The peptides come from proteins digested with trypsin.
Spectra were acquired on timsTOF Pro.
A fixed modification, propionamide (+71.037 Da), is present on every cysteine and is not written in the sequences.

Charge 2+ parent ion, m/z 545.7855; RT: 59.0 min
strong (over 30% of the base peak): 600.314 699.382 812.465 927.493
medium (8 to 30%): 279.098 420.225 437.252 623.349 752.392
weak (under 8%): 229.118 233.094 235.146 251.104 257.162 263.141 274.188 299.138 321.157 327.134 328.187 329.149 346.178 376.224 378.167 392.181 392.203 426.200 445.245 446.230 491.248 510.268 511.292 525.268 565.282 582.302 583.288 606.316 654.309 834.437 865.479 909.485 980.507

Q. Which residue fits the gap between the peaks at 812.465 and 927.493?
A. The residue matching the gap of 115.028 is aspartate (D), residue mass 115.027.

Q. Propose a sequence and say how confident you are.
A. YDLVYYVR
Assignment confidence: 99%

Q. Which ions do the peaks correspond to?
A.
y2+	274.188
y3+	437.252
y4+	600.314
y5+	699.382
y6+	812.465
y7+	927.493
b2+	279.098
b3+	392.181
b4+	491.248
b5+	654.309
y2-NH3+	257.162
y3-NH3+	420.225
y4-H2O+	582.302
y4-NH3+	583.288
y7-H2O+	909.485
a2+	251.104
DL internal	229.118
VY-CO internal	235.146
VY internal	263.141
YY-CO internal	299.138
YY internal	327.134
DLV internal	328.187
LVY internal	376.224
VYY internal	426.200
VYYV internal	525.268

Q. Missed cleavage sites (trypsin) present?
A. Count: 0.

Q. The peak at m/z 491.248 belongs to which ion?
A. The peak at m/z 491.248 comes from b4+, that is, the first 4 residues (YDLV), charge 1+.

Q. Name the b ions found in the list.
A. b2, b3, b4 and b5.